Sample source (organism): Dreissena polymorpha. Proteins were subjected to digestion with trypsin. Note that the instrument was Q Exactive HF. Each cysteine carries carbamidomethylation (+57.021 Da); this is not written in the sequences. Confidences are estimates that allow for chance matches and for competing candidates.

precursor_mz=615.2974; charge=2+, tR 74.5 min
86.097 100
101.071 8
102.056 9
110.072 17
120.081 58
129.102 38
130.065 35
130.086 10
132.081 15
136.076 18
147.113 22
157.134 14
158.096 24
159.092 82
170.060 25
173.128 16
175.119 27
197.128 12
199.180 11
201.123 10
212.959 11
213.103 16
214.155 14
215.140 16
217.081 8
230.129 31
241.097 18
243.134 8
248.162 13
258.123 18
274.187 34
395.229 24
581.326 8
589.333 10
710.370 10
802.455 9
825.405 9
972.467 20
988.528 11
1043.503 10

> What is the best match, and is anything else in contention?
WAFDESVFTK
Confidence: 0.99

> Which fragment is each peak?
immonium W = 159.092 | immonium F = 120.081 | y1-H2O = 129.102 | a2 = 230.129 | y3 = 395.229 | y1 = 147.113 | y8 = 972.467 | b2 = 258.123 | y2 = 248.162 | y1-NH3 = 130.086 | y6 = 710.370 | y9 = 1043.503 | y7 = 825.405 | immonium E = 102.056 | y5 = 581.326

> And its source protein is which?
RING-type E3 ubiquitin transferase (DPMN_118837, A0A9D4GKV6), residues 377 to 386 (other genes whose proteins hold it: 1).

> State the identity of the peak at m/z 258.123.
m/z 258.123: b2, the first 2 residues (WA), charge 1+.